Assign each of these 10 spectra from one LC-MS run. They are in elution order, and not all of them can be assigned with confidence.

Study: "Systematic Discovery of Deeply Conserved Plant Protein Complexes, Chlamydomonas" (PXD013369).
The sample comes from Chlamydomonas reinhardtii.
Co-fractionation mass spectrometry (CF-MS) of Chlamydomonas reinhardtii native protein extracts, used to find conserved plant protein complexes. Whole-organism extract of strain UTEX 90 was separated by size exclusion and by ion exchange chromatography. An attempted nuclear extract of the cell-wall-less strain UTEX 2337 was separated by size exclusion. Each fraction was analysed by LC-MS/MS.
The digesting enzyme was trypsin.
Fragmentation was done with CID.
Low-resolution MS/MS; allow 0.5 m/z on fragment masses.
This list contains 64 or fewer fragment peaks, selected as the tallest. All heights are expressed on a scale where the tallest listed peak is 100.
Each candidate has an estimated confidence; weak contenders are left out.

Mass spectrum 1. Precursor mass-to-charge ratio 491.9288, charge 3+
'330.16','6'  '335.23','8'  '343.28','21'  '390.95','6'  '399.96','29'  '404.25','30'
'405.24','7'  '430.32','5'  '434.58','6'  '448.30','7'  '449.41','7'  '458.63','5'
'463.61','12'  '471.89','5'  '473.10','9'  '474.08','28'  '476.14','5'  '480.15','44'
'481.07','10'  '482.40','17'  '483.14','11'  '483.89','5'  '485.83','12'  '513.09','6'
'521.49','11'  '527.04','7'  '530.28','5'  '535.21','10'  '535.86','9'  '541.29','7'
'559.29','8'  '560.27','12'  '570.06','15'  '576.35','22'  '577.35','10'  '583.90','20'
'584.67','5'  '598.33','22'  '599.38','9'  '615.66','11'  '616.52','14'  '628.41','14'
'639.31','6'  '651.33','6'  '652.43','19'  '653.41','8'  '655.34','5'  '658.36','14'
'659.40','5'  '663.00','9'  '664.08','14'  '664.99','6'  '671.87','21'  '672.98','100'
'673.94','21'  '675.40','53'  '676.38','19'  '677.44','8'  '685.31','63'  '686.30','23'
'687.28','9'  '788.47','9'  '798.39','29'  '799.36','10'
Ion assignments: y3 (404.25), y4 (541.29), y5 (598.33), y6 (685.31), y6 2+ (343.28), y7 (798.39), y7 2+ (399.96), y8 2+ (449.41), y12 2+ (672.98), b5 (576.35), b6 (675.40), b7 (788.47), b11 2+ (583.90), b5-NH3 (559.29), b12 2+ or y12-H2O 2+ (664.08), p-H2O 3+ (485.83), y3 iso1 (405.24), b5 iso1 (577.35), y5 iso1 (599.38), b6 iso1 (676.38), y6 iso1 (686.30), y7 iso1 (799.36)
Match: KNGYLVISGHPC[Carbamidomethyl]K selected as M+1 (prob. 99%)

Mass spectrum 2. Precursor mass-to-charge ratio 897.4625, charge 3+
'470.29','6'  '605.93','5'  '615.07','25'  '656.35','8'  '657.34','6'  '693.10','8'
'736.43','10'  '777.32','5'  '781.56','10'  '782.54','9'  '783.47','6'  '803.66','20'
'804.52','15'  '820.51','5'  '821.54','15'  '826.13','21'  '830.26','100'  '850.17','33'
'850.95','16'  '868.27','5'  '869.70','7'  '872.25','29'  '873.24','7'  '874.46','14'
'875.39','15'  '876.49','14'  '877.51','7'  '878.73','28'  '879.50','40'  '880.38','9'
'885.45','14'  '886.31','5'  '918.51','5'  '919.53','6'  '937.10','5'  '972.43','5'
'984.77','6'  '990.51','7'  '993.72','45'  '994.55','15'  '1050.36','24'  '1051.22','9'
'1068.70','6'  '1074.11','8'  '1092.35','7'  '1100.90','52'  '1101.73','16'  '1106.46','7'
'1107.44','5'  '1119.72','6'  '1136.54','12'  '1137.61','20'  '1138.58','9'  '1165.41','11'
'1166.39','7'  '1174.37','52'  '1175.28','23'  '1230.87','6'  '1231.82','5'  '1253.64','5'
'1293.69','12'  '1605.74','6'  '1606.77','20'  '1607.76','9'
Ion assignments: y11 2+ (615.07), y13 2+ (693.10), y14 2+ (736.43), y16 2+ (821.54), y17 2+ (872.25), y19 2+ (993.72), y20 2+ (1050.36), y21 2+ (1100.90), y22 2+ (1174.37), y23 2+ (1230.87), a8 (919.53)
Match: DNIFTINETGLSGVPHIRPDATGHK selected as M+1 (prob. 98%)

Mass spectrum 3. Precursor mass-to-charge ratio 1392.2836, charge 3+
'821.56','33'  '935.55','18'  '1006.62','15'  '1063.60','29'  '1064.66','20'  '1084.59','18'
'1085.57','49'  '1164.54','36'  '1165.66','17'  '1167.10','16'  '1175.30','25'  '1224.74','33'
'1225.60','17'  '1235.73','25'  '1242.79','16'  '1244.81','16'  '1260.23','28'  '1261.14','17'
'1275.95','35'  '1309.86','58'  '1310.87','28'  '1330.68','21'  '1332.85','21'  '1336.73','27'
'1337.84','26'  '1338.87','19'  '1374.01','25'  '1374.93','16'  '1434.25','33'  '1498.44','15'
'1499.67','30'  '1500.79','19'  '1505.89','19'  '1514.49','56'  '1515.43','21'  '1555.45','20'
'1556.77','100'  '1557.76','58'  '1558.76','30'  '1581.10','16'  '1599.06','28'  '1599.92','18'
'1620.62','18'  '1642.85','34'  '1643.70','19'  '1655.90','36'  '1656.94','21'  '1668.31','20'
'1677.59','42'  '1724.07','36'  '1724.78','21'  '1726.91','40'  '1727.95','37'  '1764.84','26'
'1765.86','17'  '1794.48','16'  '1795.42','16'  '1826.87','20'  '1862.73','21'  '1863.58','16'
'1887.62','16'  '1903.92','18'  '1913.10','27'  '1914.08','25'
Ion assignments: y6 (821.56), y7 (935.55), y8 (1006.62), y9 (1063.60), y10 (1164.54), y11 (1235.73), y12 (1336.73), y13 (1499.67), y14 (1556.77), y15 (1655.90), y16 (1726.91), y30 2+ (1642.85), y31 2+ (1724.07), y34 2+ (1862.73), y35 3+ (1275.95), b21 2+ (1224.74), b23 2+ (1309.86), b30 2+ (1620.62), b31 2+ (1677.59), y27 2+ or b13 (1498.44), y9 iso1 (1064.66), y10 iso1 (1165.66), y12 iso1 (1337.84), y13 iso1 (1500.79), y14 iso1 (1557.76), y15 iso1 (1656.94), y16 iso1 (1727.95)
Match: WYTGGYYSSN[Deamidated]TC[Carbamidomethyl]GTC[Carbamidomethyl]HNHAMVAVGYTATGANPHWLIR (prob. 60%) / WYTGGYYSSNTC[Carbamidomethyl]GTC[Carbamidomethyl]HN[Deamidated]HAMVAVGYTATGANPHWLIR (prob. 25%) / something unlisted (prob. 15%)

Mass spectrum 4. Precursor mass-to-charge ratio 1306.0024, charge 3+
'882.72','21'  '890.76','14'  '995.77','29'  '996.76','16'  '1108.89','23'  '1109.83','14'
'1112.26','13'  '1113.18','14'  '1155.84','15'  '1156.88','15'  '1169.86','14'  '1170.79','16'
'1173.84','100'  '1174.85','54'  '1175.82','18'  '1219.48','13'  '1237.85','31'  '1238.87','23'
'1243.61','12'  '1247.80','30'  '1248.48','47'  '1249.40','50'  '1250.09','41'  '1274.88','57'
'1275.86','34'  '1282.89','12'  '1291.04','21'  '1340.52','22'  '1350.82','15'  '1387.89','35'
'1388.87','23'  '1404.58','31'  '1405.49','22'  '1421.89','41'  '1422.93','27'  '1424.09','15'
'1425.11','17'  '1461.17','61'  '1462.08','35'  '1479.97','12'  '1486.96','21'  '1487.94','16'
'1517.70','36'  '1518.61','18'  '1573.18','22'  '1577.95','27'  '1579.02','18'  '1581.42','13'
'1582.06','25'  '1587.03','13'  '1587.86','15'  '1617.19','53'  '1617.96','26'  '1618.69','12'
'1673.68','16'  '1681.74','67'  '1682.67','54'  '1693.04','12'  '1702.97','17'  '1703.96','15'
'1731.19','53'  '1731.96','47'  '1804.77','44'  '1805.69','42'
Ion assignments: y7 (890.76), y10 (1173.84), y11 (1274.88), y12 (1387.89), y13 (1486.96), y19 2+ (1112.26), y20 2+ (1169.86), y22 2+ (1247.80), y25 2+ (1404.58), y26 2+ (1461.17), y27 2+ (1517.70), y28 2+ (1581.42), y29 2+ (1617.19), y30 2+ (1681.74), y31 2+ (1731.19), y32 2+ (1804.77), y33 3+ (1249.40), b8 (882.72), b9 (995.77), b10 (1108.89), b11 (1237.85), b13 (1421.89), b16 (1693.04), y10-H2O (1155.84), b15 or b29 2+ (1577.95), y15 or b31 2+ (1702.97), b9 iso1 (996.76), b10 iso1 (1109.83), y10 iso1 (1174.85), b11 iso1 (1238.87), y11 iso1 (1275.86), y12 iso1 (1388.87), b13 iso1 (1422.93), y13 iso1 (1487.94)
Match: IGHFVEAQILEALGVDYIDESEVLTPADEIHHINK selected as M+1 (prob. 80%) / IGHFVEAQILEALGVDYIDESEVLTPADEIHHIN[Deamidated]K (prob. 15%)

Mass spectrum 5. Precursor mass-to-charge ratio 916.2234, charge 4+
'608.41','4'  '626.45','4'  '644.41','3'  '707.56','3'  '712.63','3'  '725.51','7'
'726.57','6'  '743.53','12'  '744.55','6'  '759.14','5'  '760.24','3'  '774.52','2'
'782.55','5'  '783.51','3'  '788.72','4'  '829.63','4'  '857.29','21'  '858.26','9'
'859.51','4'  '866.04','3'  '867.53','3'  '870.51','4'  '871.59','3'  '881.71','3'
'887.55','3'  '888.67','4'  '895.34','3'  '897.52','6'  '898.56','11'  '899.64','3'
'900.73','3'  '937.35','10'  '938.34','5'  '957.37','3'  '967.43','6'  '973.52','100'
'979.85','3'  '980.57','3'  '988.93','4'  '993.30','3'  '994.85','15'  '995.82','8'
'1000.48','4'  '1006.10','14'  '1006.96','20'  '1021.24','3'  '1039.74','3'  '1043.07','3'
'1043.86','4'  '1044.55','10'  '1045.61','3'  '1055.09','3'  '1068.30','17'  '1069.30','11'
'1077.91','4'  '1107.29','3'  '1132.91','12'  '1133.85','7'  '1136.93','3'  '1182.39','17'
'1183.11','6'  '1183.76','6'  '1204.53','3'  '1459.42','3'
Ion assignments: y6 (774.52), y7 (887.55), y8 (1000.48), y15 2+ (857.29), y16 2+ (937.35), y17 2+ (994.85), y18 2+ (1068.30), y19 2+ (1132.91), y20 2+ (1182.39), y28 3+ (1006.10), b6 (644.41), b7 (743.53), b7 iso1 (744.55)
Match: SIQTTLVPAGGATVVEFDC[Carbamidomethyl]PVPGNFTLLDHSIFR selected as M+3 (prob. 70%) / SIQTTLVPAGGATVVEFDC[Carbamidomethyl]PVPGN[Deamidated]FTLLDHSIFR selected as M+2 (prob. 20%)

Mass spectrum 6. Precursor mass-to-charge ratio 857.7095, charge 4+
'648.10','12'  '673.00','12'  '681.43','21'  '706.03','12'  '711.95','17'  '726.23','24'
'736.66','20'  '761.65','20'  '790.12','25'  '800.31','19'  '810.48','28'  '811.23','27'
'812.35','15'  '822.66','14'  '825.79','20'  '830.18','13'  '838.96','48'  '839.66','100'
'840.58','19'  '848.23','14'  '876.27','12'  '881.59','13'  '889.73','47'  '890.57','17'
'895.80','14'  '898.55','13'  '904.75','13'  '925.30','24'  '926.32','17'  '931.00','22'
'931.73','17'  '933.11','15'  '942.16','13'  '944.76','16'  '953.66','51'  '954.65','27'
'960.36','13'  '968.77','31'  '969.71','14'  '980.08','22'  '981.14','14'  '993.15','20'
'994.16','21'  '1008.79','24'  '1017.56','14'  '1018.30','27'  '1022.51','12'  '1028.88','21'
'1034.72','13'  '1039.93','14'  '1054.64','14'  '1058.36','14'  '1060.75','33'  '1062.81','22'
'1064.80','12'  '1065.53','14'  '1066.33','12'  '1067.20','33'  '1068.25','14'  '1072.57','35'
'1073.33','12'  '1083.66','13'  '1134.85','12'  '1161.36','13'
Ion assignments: y16 2+ (838.96), y17 2+ (889.73), y19 2+ (953.66), y21 2+ (1017.56), y22 2+ (1067.20), y31 3+ (1072.57), b15 2+ (790.12), b17 2+ (876.27), b18 2+ (904.75), b19 2+ (933.11), b20 2+ (968.77)
Match: IVLFIDEIHTIVGAGATGGAM[Oxidation]DASNLLKPMLSR selected as M+1 (prob. 65%) / IVLFIDEIHTIVGAGATGGAMDASNLLKPM[Oxidation]LSR selected as M+1 (prob. 30%)

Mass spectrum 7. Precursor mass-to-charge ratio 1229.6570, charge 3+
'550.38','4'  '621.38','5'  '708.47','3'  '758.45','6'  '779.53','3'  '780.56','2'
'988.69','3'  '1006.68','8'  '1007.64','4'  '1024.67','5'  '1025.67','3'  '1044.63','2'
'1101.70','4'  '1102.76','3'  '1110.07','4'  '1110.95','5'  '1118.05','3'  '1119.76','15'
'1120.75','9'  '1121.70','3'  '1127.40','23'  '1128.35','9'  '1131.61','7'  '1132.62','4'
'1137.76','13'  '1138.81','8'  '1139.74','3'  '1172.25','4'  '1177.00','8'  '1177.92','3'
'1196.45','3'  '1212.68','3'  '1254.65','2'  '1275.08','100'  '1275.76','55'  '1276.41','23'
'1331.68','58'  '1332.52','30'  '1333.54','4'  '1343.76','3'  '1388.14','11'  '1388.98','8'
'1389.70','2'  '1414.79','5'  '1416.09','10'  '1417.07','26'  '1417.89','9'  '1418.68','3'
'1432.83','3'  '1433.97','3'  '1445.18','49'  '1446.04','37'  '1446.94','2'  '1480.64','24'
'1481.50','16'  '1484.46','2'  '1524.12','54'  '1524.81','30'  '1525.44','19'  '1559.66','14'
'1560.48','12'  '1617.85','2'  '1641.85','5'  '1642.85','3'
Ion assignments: y9 (1044.63), y10 (1131.61), y12 (1343.76), y16 (1641.85), y24 2+ (1177.00), y26 2+ (1275.08), y27 2+ (1331.68), y28 2+ (1388.14), y29 2+ (1416.09), y30 2+ (1445.18), y31 2+ (1480.64), y32 2+ (1524.12), y33 2+ (1559.66), b13 (1024.67), b14 (1137.76), b17 (1432.83), b32 2+ (1389.70), b7-H2O (550.38), b8-H2O (621.38), b13-H2O (1006.68), b14-H2O (1119.76), y23 2+ or b27-H2O 2+ (1127.40), b13-H2O iso1 (1007.64), b13 iso1 (1025.67), b14-H2O iso1 (1120.75), y10 iso1 (1132.62), b14 iso1 (1138.81), b17 iso1 (1433.97), y16 iso1 (1642.85)
Match: ATAGGPLASAGGLLPVVPAGAALMGGIALVSHC[Carbamidomethyl]AEADTLK selected as M+2 (prob. 90%)

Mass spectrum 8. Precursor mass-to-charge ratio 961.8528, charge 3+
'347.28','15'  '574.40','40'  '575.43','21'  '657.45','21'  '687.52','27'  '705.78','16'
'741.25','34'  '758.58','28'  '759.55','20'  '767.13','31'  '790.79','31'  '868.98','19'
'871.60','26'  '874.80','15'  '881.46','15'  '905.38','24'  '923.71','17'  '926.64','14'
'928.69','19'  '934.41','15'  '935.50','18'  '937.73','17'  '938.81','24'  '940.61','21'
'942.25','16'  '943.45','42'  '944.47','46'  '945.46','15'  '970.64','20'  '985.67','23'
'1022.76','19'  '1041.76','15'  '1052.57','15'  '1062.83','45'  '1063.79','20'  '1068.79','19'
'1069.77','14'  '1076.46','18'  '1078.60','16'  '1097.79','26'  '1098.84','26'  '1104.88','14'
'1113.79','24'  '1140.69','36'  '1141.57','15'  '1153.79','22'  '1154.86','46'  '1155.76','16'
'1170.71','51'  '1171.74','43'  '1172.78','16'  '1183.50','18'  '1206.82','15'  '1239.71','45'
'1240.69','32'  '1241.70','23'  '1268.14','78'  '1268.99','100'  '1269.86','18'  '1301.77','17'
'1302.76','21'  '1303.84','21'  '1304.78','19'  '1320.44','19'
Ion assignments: y3 (347.28), y5 (574.40), y6 (687.52), y7 (758.58), y8 (871.60), y9 (985.67), y10 (1113.79), y11 (1170.71), y12 (1301.77), b7 (657.45), b10 (970.64), b12 (1140.69), b13 (1239.71), b15 2+ (705.78), b16 2+ (741.25), b17 2+ (790.79), b23 2+ (1097.79), b26 2+ (1268.14), b12 iso1 (1141.57), y11 iso1 (1171.74), b13 iso1 (1240.69)
Match: GNAPM[Oxidation]AVAEIGLVGLAVMGQNLALNIAEK selected as M+3 (prob. 70%) / GN[Deamidated]APM[Oxidation]AVAEIGLVGLAVMGQNLALNIAEK selected as M+2 (prob. 10%) / something unlisted (prob. 20%)

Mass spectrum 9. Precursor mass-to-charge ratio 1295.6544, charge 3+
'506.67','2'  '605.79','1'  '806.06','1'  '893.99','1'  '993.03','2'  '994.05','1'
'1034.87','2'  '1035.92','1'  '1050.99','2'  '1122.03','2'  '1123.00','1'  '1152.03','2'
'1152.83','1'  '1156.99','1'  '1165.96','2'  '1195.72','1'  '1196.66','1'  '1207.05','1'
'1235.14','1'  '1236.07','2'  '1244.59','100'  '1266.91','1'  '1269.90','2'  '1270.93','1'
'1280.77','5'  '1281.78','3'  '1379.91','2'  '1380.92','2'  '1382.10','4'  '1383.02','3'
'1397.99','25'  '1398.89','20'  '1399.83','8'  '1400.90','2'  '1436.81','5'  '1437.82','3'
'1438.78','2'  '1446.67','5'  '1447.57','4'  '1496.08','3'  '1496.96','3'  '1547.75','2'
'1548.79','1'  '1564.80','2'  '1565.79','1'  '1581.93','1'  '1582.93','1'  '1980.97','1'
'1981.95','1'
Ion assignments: y11 (1280.77), y12 (1379.91), y13 (1436.81), y23 2+ (1244.59), b10 (993.03), b13 (1397.99), b13-NH3 (1380.92), b10 iso1 (994.05), y11 iso1 (1281.78), b13 iso1 (1398.89), y13 iso1 (1437.82)
Match: GVQPLLDAVVEYLPSPLDIEAVQ[Deamidated]GVDMNDAEVSMIR selected as M+1 (prob. 55%) / GVQPLLDAVVEYLPSPLDIEAVQGVDMN[Deamidated]DAEVSMIR selected as M+1 (prob. 35%)

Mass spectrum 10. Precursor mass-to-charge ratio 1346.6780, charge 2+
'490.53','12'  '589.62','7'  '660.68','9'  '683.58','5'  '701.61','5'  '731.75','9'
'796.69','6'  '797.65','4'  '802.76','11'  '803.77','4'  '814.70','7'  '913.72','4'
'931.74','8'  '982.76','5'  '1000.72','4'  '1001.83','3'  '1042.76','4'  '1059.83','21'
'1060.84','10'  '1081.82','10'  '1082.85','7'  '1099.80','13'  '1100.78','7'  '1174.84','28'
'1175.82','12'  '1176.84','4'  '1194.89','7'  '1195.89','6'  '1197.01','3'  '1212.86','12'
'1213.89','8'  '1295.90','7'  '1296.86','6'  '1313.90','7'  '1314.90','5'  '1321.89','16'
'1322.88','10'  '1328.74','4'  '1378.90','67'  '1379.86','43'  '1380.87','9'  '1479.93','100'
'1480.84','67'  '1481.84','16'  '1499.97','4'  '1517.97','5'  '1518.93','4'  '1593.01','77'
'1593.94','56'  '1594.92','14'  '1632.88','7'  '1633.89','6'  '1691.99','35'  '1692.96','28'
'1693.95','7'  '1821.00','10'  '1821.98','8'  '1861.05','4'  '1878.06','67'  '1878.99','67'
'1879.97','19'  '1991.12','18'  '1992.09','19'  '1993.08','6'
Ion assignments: y4 (490.53), y5 (589.62), y6 (660.68), y8 (802.76), y9 (931.74), y10 (1059.83), y11 (1174.84), y12 (1321.89), y13 (1378.90), y14 (1479.93), y15 (1593.01), y16 (1691.99), y17 (1821.00), y18 (1878.06), y19 (1991.12), b6 (701.61), b7 (814.70), b9 (1000.72), b10 (1099.80), b11 (1212.86), b12 (1313.90), b14 (1517.97), b15 (1632.88), y9-H2O (913.72), y10-NH3 (1042.76), y18-NH3 (1861.05), b6-H2O (683.58), b7-H2O (796.69), b9-H2O (982.76), b10-H2O (1081.82), b11-H2O (1194.89), b12-H2O (1295.90), b14-H2O (1499.97), y7 or y14-H2O 2+ (731.75), y8 iso1 (803.77), y10 iso1 (1060.84), b10 iso1 (1100.78), y11 iso1 (1175.82), b11 iso1 (1213.89), b12 iso1 (1314.90), y12 iso1 (1322.88), y13 iso1 (1379.86), y14 iso1 (1480.84), b14 iso1 (1518.93), y15 iso1 (1593.94), b15 iso1 (1633.89), y16 iso1 (1692.96), y17 iso1 (1821.98), y18 iso1 (1878.99), y19 iso1 (1992.09)
Match: WIDGTQIGEVITGFDQEAAAVLMAR selected as M+1 (prob. 99%)